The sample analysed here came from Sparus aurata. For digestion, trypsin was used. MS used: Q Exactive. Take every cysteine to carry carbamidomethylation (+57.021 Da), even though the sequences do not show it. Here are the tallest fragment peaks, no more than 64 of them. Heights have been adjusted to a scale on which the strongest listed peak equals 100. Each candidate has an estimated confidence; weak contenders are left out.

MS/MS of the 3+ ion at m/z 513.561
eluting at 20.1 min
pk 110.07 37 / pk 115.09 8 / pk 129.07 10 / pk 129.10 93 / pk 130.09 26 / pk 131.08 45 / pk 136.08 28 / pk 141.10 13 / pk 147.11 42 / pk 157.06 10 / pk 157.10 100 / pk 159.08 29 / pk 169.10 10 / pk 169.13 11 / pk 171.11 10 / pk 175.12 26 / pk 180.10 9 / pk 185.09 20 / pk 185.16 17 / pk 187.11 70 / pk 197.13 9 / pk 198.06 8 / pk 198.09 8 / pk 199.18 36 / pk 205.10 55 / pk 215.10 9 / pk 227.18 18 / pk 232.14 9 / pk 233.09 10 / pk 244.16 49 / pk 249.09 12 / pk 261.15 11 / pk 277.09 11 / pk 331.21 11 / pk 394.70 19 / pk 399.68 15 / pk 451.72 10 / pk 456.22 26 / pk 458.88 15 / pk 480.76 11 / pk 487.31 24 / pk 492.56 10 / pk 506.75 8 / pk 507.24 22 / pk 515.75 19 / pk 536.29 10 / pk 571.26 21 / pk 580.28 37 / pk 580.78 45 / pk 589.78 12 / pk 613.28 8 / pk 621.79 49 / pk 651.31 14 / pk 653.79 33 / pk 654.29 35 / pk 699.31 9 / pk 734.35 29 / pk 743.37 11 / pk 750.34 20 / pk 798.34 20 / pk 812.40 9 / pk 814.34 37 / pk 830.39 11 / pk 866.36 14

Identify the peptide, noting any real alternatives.
TMM(+15.99)EQNGEDVRGR
Certainty: 98%
Not ruled out: none close

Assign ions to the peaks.
y1 (175.12), a2 (205.10), y2 (232.14), b2 (233.09), y4^2+ (244.16), y7^2+ (394.70), y8^2+ (451.72), y4 (487.31), y9-H2O^2+ (506.75), y9-NH3^2+ (507.24), y9^2+ (515.75), y10^2+ (580.28), y10^2+ isotope (580.78), y11-CH4SO^2+ (621.79), y11^2+ (653.79), y11^2+ isotope (654.29)